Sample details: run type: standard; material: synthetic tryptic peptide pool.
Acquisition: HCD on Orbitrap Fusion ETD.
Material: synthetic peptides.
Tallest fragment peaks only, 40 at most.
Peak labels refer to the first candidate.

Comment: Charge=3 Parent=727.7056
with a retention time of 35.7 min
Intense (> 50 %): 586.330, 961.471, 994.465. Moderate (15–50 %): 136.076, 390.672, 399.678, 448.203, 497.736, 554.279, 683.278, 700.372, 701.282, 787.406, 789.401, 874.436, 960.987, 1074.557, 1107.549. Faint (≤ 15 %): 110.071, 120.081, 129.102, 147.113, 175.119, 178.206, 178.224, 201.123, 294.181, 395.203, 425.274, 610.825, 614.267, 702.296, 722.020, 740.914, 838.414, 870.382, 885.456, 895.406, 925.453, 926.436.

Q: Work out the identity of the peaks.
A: 175.119 y1 +R, 586.330 y6, 700.372 y7 +N, 787.406 y8 +S, 874.436 y9 +S, 961.471 y10 +S, 1074.557 y11 +I, 740.914 y15 2+, 614.267 b5, 399.678 b7 2+ +SP, 895.406 b8 +P, 448.203 b8 2+, 994.465 b9 +V, 497.736 b9 2+, 1107.549 b10 +L, 554.279 b10 2+, 610.825 b11 2+ +I, 683.278 b6-H2O, 390.672 b7-H2O 2+, 838.414 b16-NH3 2+, 722.020 precursor-NH3 3+, 201.123 int IS, 294.181 int PPV, 110.071 H immonium

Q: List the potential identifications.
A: HSM(+15.99)EISPPVLISSSNPTAAAR 0.99

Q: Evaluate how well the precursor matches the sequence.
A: The calculated m/z comes out at 727.7038, for an error of +2.5 ppm.